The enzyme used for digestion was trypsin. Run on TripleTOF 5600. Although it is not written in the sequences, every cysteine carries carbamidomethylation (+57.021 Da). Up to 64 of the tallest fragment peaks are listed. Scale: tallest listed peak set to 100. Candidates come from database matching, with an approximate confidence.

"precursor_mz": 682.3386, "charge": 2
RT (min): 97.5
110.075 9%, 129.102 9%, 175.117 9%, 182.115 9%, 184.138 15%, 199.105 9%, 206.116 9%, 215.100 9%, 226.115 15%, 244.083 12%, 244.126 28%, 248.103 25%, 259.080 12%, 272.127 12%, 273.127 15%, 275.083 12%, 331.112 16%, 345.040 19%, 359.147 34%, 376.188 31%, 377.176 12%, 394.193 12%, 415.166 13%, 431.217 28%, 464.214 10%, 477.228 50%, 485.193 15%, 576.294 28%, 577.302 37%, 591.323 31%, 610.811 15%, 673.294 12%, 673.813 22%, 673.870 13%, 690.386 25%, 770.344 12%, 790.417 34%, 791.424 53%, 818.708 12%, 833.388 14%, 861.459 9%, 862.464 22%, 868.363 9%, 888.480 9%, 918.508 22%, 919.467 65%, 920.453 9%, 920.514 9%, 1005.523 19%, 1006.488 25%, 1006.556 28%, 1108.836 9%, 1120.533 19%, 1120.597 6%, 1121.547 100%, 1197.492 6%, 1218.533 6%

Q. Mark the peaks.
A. 376.188 y4, 477.228 y5 +T, 576.294 y6 +V, 790.417 y8 +TL, 861.459 y9 +A, 1005.523 y11 +SG, 1120.533 y12 +D, 244.126 b3 +SGV, 359.147 b4 +D, 129.102 y1-H2O, 226.115 b3-H2O, 485.193 b6-H2O, 673.813 p-NH3(2+)

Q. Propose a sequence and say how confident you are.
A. SGVDSGATLVTGGDK
Confidence: near certain, 99%
Alternative assignments: n/a